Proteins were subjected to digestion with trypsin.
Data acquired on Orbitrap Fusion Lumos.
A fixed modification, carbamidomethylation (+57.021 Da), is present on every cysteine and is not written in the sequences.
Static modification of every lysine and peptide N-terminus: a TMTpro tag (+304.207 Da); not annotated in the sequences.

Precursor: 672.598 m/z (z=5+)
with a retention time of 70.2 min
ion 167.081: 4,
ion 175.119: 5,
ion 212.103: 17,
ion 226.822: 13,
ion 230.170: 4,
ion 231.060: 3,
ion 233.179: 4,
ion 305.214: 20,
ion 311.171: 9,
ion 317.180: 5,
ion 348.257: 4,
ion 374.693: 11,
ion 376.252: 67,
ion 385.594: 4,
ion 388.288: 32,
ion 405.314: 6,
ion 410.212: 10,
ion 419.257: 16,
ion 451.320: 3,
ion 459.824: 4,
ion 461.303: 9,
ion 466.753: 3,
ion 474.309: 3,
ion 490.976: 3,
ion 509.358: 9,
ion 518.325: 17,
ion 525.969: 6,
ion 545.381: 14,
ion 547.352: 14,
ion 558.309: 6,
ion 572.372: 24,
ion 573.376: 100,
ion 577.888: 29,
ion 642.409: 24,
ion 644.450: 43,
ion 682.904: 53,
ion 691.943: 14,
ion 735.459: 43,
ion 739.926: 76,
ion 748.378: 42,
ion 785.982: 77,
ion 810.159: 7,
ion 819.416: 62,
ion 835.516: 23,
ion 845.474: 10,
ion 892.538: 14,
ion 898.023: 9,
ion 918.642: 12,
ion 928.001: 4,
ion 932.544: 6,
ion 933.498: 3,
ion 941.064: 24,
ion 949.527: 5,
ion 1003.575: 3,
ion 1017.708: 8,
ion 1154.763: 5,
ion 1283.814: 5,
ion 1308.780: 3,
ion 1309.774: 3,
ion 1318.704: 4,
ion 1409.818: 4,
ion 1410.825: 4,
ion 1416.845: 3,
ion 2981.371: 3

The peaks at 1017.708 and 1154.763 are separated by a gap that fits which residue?
For a gap of 137.055, the match is histidine (H), with residue mass 137.059.

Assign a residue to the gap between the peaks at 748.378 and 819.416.
The gap amounts to 71.038; the matching residue is alanine (A) at residue mass 71.037.

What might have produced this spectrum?
NVDDALKNPNVTSVEHVVVLKR [confident, 99%]

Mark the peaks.
y1	175.119
y5	918.642
y5 2+	459.824
y6	1017.708
y6 2+	509.358
y7	1154.763
y7 2+	577.888
y7 3+	385.594
y8	1283.814
y8 2+	642.409
y9 2+	691.943
y10 2+	735.459
y11 2+	785.982
y12 2+	835.516
y13 2+	892.538
y14 2+	941.064
b1	419.257
b2	518.325
b4	748.378
b5	819.416
b7 2+	682.904
b8 2+	739.926
b10 2+	845.474
y14-NH3 2+	932.544
int(NP)	212.103
int(DD)	231.060
int(PNV)	311.171
int(KN)	547.352
intact tag	305.214

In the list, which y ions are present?
y1, y5, y6, y7, y8, y9, y10, y11, y12, y13 and y14.

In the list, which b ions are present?
b1, b2, b4, b5, b7, b8 and b10.

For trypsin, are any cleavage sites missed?
Yes, 2: after K7 and K21.